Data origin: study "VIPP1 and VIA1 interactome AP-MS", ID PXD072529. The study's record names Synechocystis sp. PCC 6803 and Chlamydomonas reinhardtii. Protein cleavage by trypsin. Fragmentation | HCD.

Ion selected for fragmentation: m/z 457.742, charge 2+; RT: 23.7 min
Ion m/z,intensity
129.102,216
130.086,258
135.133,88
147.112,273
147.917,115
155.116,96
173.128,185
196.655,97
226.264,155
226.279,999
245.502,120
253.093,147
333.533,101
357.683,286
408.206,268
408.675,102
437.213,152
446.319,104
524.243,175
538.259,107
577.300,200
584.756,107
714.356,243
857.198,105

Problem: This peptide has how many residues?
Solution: 8 amino acid residues.

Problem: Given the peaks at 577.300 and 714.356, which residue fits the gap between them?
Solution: A gap of 137.056 fits histidine (H), residue mass 137.059.

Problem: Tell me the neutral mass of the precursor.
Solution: It comes to 913.469 Da, via (m/z − 1.00728) × 2.

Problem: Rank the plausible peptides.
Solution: VTHDALMK (prob. 0.99)

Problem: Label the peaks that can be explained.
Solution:
m/z 147.112: y1 +K
m/z 577.300: y5
m/z 714.356: y6 +H
m/z 357.683: y6++
m/z 408.206: y7++ +T
m/z 524.243: b5
m/z 129.102: y1-H2O
m/z 130.086: y1-NH3
m/z 173.128: a2
m/z 253.093: int HD
m/z 437.213: int HDAL

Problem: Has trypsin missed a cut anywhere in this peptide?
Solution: None.

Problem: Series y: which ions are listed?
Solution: y1, y5, y6 and y7.

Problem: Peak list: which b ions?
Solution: b5.

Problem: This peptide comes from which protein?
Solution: Methionine aminopeptidase (CHLRE_06g279750v5, A8J1Z0, Chlamydomonas reinhardtii), residues 246 to 253.